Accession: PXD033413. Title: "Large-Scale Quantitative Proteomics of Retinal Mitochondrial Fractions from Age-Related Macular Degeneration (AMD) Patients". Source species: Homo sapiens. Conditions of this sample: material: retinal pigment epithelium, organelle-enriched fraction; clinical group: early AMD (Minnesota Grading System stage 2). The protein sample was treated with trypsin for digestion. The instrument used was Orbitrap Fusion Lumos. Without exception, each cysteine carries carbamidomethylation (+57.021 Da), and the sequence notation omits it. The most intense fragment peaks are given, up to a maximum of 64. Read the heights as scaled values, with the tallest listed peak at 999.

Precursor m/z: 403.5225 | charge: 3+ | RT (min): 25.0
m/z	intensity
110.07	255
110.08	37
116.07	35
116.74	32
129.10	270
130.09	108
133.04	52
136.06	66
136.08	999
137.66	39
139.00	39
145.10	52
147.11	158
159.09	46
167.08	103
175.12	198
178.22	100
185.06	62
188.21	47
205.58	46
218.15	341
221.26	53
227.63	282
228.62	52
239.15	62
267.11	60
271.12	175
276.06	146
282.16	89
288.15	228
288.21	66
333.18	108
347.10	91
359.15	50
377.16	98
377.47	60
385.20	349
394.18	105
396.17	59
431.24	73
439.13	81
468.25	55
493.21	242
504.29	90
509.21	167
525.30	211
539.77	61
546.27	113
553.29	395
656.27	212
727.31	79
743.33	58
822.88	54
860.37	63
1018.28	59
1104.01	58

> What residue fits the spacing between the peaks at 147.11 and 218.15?
Observed difference: 71.04. Matching residue: alanine (A). Residue mass: 71.04.

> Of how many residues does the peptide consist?
Residues: 10.

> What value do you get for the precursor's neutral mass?
Result 1207.546 Da; calc: (m/z − 1.00728) × 3.

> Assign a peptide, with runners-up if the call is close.
  MRPPAYCDAK | almost certain

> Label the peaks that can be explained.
{"y1-H2O": 129.10, "y1-NH3": 130.09, "imm. C(cam)": 133.04, "b2-NH3 2+": 136.06, "imm. Y": 136.08, "y1": 147.11, "y2": 218.15, "b2-NH3": 271.12, "CD internal": 276.06, "b2": 288.15, "y3": 333.18, "CDA internal": 347.10, "b3": 385.20, "YCD internal": 439.13, "y4": 493.21, "a5": 525.30, "b5": 553.29, "y5": 656.27, "y6": 727.31}

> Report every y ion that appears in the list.
y1, y2, y3, y4, y5 and y6.

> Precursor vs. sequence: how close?
Calculated m/z 403.5232 implies an error of -1.8 ppm.